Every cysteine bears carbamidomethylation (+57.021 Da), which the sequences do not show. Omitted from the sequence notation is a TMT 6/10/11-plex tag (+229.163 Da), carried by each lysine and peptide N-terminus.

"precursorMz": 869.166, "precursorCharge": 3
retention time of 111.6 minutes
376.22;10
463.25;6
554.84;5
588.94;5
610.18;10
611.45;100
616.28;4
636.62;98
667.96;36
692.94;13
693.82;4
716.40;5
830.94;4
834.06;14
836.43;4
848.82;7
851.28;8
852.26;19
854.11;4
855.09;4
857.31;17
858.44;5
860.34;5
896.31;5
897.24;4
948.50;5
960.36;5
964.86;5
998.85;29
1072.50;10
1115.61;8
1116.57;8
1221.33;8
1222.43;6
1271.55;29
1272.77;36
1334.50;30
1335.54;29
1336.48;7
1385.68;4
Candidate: DYVLNCNILPPLLQLFSK - high, 90%
Mods: only the fixed ones
Theoretical neutral mass: 2604.4755 Da
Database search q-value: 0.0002
Protein: Importin subunit alpha-5 (Kpna1, Q60960)
Protein positions: 205-222
Measured neutral mass: 2604.476 Da
Peaks accounted for:
611.45,b(8)^2
636.62,y(9)^2
667.96,b(9)^2
1334.50,b(9)
998.85,b(15)^2
1335.54,b(9) isotope
1271.55,y(9)
834.06,b(5)
692.94,y(10)^2
1072.50,b(16)^2
610.18,y(3)
376.22,y(1)
1115.61,b(17)^2
851.28,y(5)
1221.33,b(8)
463.25,y(2)
1222.43,b(8) isotope
716.40,b(10)^2

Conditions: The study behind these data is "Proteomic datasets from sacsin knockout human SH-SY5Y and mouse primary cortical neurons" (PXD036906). Sampled organism(s): Mus musculus. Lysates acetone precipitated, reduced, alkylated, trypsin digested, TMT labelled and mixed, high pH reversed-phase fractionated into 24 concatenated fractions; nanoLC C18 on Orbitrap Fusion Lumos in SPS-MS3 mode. The protease here was trypsin. The peptide ions were fragmented by CID. Fragment tolerance: 0.5 m/z.